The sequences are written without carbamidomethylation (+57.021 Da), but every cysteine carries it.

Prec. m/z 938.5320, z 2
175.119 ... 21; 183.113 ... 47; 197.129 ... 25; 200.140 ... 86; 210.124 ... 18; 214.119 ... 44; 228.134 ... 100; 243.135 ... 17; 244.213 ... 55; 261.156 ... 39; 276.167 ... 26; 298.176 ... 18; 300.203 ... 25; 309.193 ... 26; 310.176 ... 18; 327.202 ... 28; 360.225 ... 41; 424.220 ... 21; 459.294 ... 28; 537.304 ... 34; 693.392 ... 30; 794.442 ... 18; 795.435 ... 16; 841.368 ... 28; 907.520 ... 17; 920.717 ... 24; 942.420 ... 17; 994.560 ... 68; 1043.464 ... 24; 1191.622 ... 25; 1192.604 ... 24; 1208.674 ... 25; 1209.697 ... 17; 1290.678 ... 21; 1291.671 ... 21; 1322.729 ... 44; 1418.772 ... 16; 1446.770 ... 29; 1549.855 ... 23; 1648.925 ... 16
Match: QVVNLNTISLTSFVVNK [99%]
Intensity explained: 61%
Cleavages seen: 11 of 16
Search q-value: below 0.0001
Neutral mass: 1875.049 Da
Fragment matches: [(228.134, "b(2)"), (200.140, "a(2)"), (994.560, "y(9)"), (1322.729, "y(12)"), (214.119, "int. VN"), (360.225, "y(3)"), (261.156, "y(2)"), (537.304, "b(5)-NH3"), (693.392, "y(6)"), (459.294, "y(4)"), (327.202, "b(3)"), (309.193, "b(3)-H2O"), (1208.674, "y(11)"), (1549.855, "y(14)"), (424.220, "b(4)-NH3"), (310.176, "b(3)-NH3"), (210.124, "b(2)-H2O"), (794.442, "y(7)"), (907.520, "y(8)"), (1418.772, "y(13)-NH3"), (1648.925, "y(15)")]

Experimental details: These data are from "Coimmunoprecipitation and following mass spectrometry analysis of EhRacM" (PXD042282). Sample organism: Entamoeba histolytica HM-1:IMSS. Recorded for this sample: strain: HM-1:IMSS; material: trophozoites; genotype: HA-EhRacM overexpression; treatment: DSP crosslinking; medium: BIS medium; extract: anti-HA co-immunoprecipitation eluate. The digestion used trypsin. Mass spectrometer used: Orbitrap Fusion Lumos.